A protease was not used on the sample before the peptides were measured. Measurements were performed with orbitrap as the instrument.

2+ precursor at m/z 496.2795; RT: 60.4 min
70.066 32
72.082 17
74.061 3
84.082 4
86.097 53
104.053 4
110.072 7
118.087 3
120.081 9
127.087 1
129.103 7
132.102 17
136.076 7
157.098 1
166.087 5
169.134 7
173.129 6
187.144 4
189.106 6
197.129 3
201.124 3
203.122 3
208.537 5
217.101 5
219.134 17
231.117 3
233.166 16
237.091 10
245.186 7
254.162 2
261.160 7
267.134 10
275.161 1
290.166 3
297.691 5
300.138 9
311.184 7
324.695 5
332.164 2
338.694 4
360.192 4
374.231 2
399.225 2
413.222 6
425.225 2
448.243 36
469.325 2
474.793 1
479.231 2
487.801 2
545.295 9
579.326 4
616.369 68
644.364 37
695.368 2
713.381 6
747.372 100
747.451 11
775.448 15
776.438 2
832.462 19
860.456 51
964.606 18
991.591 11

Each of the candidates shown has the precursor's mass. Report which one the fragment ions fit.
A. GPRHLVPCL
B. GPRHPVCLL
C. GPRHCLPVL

B (GPRHPVCLL).

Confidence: confident, 99%
Peak labels: 70.066: immonium P | 72.082: immonium V | 86.097: immonium L/I | 110.072: immonium H | 127.087: a2 | 132.102: y1 | 169.134: PV-28 internal | 189.106: CL-28 internal | 197.129: PV internal | 217.101: CL internal | 245.186: y2 | 254.162: PR internal | 300.138: PVC internal | 311.184: b3 | 413.222: PVCL internal | 448.243: b4 | 545.295: b5 | 616.369: a6 | 644.364: b6 | 747.372: b7 | 832.462: a8 | 860.456: b8